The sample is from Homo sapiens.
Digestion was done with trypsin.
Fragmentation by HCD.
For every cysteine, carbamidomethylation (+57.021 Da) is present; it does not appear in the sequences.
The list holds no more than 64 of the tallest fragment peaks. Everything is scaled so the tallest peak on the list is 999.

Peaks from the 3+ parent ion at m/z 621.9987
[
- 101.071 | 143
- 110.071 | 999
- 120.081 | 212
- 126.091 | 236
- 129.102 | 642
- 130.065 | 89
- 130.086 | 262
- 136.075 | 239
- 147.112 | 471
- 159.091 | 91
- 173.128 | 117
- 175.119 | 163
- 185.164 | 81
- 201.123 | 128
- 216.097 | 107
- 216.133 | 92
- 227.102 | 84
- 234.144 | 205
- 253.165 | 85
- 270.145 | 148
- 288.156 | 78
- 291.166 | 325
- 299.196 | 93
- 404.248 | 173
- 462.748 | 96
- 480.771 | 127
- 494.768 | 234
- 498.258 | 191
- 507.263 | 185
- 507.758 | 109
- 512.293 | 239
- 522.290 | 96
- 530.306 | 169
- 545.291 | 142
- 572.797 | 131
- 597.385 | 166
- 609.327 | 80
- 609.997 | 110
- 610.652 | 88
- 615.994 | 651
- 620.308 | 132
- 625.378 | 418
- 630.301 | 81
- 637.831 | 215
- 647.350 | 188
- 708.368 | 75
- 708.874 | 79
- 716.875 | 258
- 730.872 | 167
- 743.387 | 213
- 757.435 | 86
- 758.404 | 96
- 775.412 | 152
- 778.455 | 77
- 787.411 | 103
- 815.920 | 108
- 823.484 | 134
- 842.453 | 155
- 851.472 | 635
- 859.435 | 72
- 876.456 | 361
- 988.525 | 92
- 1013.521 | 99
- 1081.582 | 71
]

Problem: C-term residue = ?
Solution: K, lysine.

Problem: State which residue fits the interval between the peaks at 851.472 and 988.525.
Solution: Between the peaks lies a gap of 137.053, matching histidine (H), for which the residue mass is 137.059.

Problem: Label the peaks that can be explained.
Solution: 147.112 (y1); 234.144 (y2); 291.166 (y3); 404.248 (y4); 647.350 (y6); 775.412 (y7); 876.456 (y8); 1013.521 (y9); 507.263 (y9++); 620.308 (y11++); 512.293 (b4); 625.378 (b5); 851.472 (b7); 988.525 (b8); 494.768 (b8++); 545.291 (b9++); 609.327 (b10++); 637.831 (b11++); 730.872 (b12++); 787.411 (b13++); 815.920 (b14++); 859.435 (b15++); 129.102 (y1-H2O); 130.086 (y1-NH3); 216.133 (y2-H2O); 498.258 (y9-H2O++); 253.165 (b2-NH3); 597.385 (a5); 615.994 (prec-H2O+++); 227.102 (int PE); 101.071 (imm(Q)); 110.071 (imm(H)); 159.091 (imm(W))

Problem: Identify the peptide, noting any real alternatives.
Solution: IRQNLPEHTQGWLGSK
Assignment confidence: 0.99
Could also be: -

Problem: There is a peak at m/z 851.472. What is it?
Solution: m/z 851.472, ion b7, the first 7 residues (IRQNLPE), charge 1+.